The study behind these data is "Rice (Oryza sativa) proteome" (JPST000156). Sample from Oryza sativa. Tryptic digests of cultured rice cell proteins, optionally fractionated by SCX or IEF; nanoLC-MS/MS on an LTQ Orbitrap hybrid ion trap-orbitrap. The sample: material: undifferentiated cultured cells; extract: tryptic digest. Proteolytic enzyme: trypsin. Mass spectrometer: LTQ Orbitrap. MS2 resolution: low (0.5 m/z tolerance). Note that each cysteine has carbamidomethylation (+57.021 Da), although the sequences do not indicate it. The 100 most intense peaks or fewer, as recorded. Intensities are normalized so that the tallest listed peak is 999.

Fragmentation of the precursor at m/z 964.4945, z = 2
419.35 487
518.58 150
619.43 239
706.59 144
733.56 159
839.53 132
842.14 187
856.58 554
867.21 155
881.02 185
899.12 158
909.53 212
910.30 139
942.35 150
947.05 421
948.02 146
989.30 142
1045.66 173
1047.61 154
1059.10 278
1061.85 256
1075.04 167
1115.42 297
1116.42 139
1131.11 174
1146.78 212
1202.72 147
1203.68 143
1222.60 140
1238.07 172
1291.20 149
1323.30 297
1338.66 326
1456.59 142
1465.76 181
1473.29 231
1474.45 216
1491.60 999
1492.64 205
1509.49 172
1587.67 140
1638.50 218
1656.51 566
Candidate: SEPLYQYVLESTVFPR - firm, 99%
Formula: C90H134N20O27 | Error: +0.9 ppm | Matched intensity: 36% | Cleavages seen: 7 of 15 | Observed mass: 1926.974 Da
What each peak is:
419.35,y3
619.43,y5
1047.61,y9
1338.66,y11
856.58,y14++
1222.60,b10
1509.49,b13
1656.51,b14
1491.60,b13-H2O